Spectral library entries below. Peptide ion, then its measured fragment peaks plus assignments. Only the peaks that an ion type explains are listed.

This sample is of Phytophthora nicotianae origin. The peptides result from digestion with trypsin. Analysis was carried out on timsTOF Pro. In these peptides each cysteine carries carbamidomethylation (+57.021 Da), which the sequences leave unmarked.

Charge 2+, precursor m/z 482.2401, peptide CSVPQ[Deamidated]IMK
-----
278.151; 4 (y2)
326.175; 5 (internal VPQ[Deamidated])
347.145; 14 (b3)
391.243; 15 (y3)
502.275; 5 (y4-H2O)
520.285; 4 (y4)
555.228; 4 (b5-H2O)
617.340; 100 (y5)
716.409; 14 (y6)
-----
Reliability: secure, 99%

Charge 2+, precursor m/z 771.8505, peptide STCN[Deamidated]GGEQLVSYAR
-----
331.110; 3 (b3-H2O)
409.218; 3 (y3)
496.253; 18 (y4)
521.163; 2 (b5)
595.322; 8 (y5)
597.799; 2 (y11++)
707.221; 2 (b7)
708.407; 9 (y6)
762.843; 12 (parent-H2O++)
817.280; 2 (b8-H2O)
835.288; 3 (b8)
836.470; 7 (y7)
930.363; 2 (b9-H2O)
948.376; 2 (b9)
965.505; 7 (y8)
1022.521; 7 (y9)
1029.446; 2 (b10-H2O)
1047.444; 6 (b10)
1079.553; 4 (y10)
1194.588; 9 (y11)
1354.628; 49 (y12)
1542.694; 100 (parent)
-----
Reliability: secure, 99%

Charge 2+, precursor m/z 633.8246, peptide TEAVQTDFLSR
-----
231.100; 6 (b2)
262.153; 2 (y2)
302.135; 17 (b3)
373.209; 4 (a4)
375.233; 4 (y3)
401.203; 10 (b4)
522.309; 11 (y4)
529.264; 4 (b5)
630.311; 4 (b6)
637.337; 16 (y5)
738.384; 73 (y6)
848.430; 10 (y7-H2O)
849.414; 15 (y7-NH3)
866.441; 100 (y7)
948.492; 3 (y8-NH3)
965.511; 44 (y8)
1036.545; 62 (y9)
1148.576; 7 (y10-NH3)
-----
Reliability: secure, 99%